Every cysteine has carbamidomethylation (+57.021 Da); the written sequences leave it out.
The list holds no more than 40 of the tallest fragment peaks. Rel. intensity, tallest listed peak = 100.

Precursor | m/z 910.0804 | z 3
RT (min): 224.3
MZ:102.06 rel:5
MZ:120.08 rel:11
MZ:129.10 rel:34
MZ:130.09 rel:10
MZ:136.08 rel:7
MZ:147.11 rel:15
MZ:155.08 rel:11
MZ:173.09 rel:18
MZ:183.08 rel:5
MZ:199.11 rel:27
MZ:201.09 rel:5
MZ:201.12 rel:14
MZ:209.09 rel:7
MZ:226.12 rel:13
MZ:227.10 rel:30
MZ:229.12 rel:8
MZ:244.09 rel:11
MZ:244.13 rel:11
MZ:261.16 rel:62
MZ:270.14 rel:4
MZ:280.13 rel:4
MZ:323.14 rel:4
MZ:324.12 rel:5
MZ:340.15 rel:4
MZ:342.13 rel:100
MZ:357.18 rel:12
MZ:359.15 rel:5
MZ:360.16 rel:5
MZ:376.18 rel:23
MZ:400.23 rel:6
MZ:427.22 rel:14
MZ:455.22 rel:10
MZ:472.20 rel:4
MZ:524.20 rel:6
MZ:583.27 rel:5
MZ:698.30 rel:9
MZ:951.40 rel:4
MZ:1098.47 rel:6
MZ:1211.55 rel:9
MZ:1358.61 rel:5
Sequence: EAPEDIQDLMDIFGDRYCALN(deam)NK [85%]
Mods: deamidation on N21; Molecular formula: C116H178N30O42S2; Mass error: +1.4 ppm; Backbone bonds with an ion: 6 of 22; Protein match: GTPase IMAP family member 4 (GIMAP4, Q9NUV9); Location: 170-192; Neutral mass: 2727.219 Da; Stretches of unproven order: E1-A2, P3-I12, G14-L20
Fragment matches: {"102.06": "a1", "120.08": "F immonium", "129.10": "y1-H2O", "130.09": "y1-NH3", "136.08": "Y immonium", "147.11": "y1", "173.09": "a2", "183.08": "b2-H2O", "201.09": "b2", "244.13": "y2-NH3", "261.16": "y2", "270.14": "a3", "280.13": "b3-H2O", "324.12": "internal-PED-H2O", "342.13": "internal-PED", "357.18": "internal-DIQ", "359.15": "y3-NH3", "360.16": "internal-DLM", "376.18": "y3", "455.22": "internal-PEDI", "472.20": "internal-DIQD", "524.20": "b5-H2O", "583.27": "internal-PEDIQ", "698.30": "internal-PEDIQD", "1211.55": "y10", "1358.61": "y11"}

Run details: Origin (species): Homo sapiens. Sample details: material: peripheral blood mononuclear cells; treatment: inflammatory stimulation; extract: cytoplasmic protein fraction; method: Q Exactive, shotgun LC-MS/MS. Digestion of the proteins employed trypsin. Peptide fragmentation: HCD.